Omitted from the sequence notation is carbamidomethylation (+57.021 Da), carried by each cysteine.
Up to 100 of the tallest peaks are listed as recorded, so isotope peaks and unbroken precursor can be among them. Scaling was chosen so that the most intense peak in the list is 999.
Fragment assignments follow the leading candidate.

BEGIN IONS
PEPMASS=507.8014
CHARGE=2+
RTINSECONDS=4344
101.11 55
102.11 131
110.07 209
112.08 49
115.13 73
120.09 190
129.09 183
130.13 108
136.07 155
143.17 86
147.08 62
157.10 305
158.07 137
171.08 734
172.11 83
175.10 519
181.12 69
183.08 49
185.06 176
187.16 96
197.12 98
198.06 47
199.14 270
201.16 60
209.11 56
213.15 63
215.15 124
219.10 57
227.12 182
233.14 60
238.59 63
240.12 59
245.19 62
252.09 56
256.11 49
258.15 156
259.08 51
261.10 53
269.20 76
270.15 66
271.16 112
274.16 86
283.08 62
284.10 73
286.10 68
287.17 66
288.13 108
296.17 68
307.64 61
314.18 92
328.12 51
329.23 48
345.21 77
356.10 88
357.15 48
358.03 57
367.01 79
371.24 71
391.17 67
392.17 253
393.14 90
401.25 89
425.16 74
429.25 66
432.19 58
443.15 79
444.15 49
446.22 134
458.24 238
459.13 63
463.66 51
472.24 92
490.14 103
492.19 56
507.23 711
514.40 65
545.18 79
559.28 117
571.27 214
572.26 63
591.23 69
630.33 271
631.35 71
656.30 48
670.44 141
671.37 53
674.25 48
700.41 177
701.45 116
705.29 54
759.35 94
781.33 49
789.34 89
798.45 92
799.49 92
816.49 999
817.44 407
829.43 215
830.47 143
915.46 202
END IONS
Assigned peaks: 816.49 (y8), 171.08 (a2), 175.10 (y1), 817.44 (y8 iso1), 157.10 (y1-H2O), 630.33 (y6), 199.14 (b2), 458.24 (y9++), 915.46 (y9), 670.44 (b7), 446.22 (y4), 559.28 (y5), 271.16 (y2-NH3 or y5-H2O++), 288.13 (y2), 759.35 (y7), 798.45 (y8-H2O), 345.21 (y3), 631.35 (y6 iso1), 181.12 (b2-H2O), 429.25 (y4-NH3), 671.37 (b7 iso1), 256.11 (b3)
Putative peptide: VVGEALTGLR - 0.99
Monoisotopic mass: 1013.5869 Da | From protein: Methylglyoxal reductase YeaE (yeaE, P76234) | Protein's organism: Escherichia coli | Order taken from the database: none

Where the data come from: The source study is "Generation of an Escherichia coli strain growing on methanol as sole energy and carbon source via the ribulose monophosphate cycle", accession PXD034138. Sample from Escherichia coli. Sample conditions: material: cells. Peptides were produced with trypsin as the protease. Instrument for these spectra: Orbitrap Fusion Lumos. MS2 resolution: low (0.5 m/z tolerance).